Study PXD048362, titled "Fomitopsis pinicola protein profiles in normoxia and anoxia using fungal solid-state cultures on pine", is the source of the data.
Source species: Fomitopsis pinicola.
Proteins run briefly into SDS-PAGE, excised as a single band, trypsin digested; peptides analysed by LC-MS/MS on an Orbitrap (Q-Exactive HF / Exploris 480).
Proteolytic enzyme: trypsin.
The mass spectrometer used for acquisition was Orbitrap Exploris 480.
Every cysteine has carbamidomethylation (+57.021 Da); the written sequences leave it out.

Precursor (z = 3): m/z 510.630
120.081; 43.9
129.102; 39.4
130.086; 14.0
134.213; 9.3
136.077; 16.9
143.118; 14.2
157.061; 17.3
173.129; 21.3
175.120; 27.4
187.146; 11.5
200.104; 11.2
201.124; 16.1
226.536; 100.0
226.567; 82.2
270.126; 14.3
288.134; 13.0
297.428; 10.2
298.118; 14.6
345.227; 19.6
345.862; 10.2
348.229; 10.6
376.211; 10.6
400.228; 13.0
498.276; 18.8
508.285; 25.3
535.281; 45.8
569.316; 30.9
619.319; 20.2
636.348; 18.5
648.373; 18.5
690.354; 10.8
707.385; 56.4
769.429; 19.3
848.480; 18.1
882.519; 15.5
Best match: RVNQAISLLTTGTR [99%]
Chemical formula: C64H116N22O21 | Intensity explained: 33% | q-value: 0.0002 | Residues whose order the peaks leave open: R1-Q4, T10-T13
What each peak is: 175.120: y_1, 535.281: y_5, 648.373: y_6, 848.480: y_8, 498.276: b_4, 569.316: b_5, 769.429: b_7, 882.519: b_8, 508.285: y_10-NH3++, 120.081: b_2-NH3++, 376.211: b_7-H2O++